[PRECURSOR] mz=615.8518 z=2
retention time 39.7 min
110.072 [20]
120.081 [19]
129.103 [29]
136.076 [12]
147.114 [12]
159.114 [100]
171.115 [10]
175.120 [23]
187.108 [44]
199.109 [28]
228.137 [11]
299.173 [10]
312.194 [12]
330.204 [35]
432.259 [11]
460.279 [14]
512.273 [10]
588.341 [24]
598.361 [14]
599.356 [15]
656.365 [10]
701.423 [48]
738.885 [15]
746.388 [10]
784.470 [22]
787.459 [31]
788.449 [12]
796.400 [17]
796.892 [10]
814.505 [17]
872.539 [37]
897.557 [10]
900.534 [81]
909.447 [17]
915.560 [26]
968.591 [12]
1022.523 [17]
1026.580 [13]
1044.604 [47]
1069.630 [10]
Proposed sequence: SVETLIQAIEK - high
Intensity explained: 43%
Bonds covered: 7 of 10
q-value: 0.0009
Protein match: Methyl-accepting chemotaxis sensory transducer with Cache sensor (SAMN02745219_02457, A0A1M6IZA0)
Protein positions: 405-415
Neutral mass: 1229.689 Da
Order not shown by the fragments: S1-V2, A8-E10
Explained peaks: 159.114 [a2], 701.423 [y6], 1044.604 [y9], 187.108 [b2], 129.103 [y1-H2O], 915.560 [y8], 588.341 [y5], 814.505 [y7], 460.279 [y4], 1026.580 [y9-H2O], 147.114 [y1], 512.273 [b5-H2O], 897.557 [y8-H2O]

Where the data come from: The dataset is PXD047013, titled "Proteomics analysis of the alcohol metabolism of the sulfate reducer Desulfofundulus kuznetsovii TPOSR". Source species: Desulfofundulus sp. TPOSR. Conditions of this sample: strain: TPOSR (DSM 110707); genome: GCF_011393055.1; material: cells; treatment: lactate (20 mM) as electron donor; time: mid-exponential phase. The protein sample was treated with trypsin for digestion. The mass spectrometer used was Orbitrap Exploris 480, with HCD as the fragmentation method.